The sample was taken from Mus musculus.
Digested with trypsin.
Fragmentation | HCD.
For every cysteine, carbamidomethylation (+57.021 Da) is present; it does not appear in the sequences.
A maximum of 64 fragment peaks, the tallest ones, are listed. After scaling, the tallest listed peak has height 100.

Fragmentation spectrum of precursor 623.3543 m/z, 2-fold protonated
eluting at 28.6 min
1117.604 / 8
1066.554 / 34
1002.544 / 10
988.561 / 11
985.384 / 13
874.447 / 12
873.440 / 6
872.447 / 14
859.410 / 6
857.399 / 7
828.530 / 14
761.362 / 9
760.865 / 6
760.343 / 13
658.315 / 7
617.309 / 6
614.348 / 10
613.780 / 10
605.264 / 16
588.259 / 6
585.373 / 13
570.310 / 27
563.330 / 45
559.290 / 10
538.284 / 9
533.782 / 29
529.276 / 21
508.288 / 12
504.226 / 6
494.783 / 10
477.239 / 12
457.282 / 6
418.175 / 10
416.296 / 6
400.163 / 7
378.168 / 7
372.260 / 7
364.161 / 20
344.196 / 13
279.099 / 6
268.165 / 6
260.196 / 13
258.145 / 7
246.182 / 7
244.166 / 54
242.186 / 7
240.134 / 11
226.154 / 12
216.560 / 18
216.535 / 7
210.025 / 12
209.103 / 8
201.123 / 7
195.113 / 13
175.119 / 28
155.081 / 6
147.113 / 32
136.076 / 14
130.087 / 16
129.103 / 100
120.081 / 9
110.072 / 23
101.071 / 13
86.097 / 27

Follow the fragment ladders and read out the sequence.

Precursor at m/z 623.3543 and 2+, hence neutral mass 1244.694 Da.

y ions read from the C-terminal end; the starting point is water plus a proton (19.018):
y1 147.113: +128.095 = K
y2 244.166: +97.053 = P
y3 372.260: +128.094 = K
y? 828.530: +456.270 = a gap of unknown composition
y? 988.561: +160.031 = C(+57.02)
y? 1117.604: +129.043 = E
How far from the last y ion to MH+? 128.10 = K

b ladder from the N-terminus, baseline proton = 1.007:
b2 258.145: +257.138 = a gap consistent with E + K, or R + T
b3 418.175: +160.030 = C(+57.02)
b? 761.362: +343.187 = a gap of unknown composition
b? 874.447: +113.085 = L/I
b? 1002.544: +128.097 = K
Delta (MH+ - H2O - last b): 225.15 = a gap consistent with K + P

These singly charged ions give only part of the sequence: KEC<gap 343.187>LKPK. L stands for leucine or isoleucine, which have the same mass.

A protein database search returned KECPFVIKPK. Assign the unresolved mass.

343.187 = PFV (calculated 343.190)
Total: 1244.695 Da calculated, 1244.694 Da from the precursor.

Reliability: 0.99
Fragment assignments:
  129.103 y1-H2O
  244.166 y2
  147.113 y1
  86.097 imm L/I
  130.087 y1-NH3
  828.530 y7
  585.373 internal PFVIK
  344.196 internal PFV
  874.447 b7
  226.154 y2-H2O
  240.134 b2-H2O
  988.561 y8
  494.783 y8²⁺
  614.348 parent-H2O²⁺
  418.175 b3
  1002.544 b8
  120.081 imm F
  761.362 b6
  1117.604 y9
  372.260 y3
  258.145 b2
  400.163 b3-H2O
  457.282 internal PFVI
  504.226 internal CPFV